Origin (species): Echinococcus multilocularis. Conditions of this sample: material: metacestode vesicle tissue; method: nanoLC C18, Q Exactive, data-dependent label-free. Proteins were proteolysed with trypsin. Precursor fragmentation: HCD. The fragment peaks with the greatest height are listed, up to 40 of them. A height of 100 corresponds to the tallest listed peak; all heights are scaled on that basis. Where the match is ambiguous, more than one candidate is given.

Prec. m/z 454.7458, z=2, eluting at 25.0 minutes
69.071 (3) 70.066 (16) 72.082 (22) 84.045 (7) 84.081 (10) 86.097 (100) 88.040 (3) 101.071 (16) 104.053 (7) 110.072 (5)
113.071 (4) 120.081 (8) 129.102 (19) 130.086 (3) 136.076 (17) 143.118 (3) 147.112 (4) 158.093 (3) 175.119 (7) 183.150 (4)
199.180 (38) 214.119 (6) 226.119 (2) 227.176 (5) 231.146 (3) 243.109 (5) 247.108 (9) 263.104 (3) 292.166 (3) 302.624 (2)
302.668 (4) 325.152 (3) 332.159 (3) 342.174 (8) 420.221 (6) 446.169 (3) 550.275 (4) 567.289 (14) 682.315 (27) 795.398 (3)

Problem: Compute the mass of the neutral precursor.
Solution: 907.477 Da = 2 × (m/z − 1.00728).

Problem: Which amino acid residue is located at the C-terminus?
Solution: Arginine, i.e. R.

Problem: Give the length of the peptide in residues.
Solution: It contains 8 residues.

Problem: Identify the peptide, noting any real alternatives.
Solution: LIDFASSR (0.99)

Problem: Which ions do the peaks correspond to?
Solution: 175.12 (y1 +R); 420.22 (y4 +ASS); 567.29 (y5 +F); 682.32 (y6 +D); 795.40 (y7 +I); 227.18 (b2 +LI); 158.09 (y1-NH3); 332.16 (y3-NH3); 199.18 (a2); 263.10 (internal DF); 86.10 (imm L/I); 88.04 (imm D); 120.08 (imm F)

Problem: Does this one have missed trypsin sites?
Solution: Count: 0.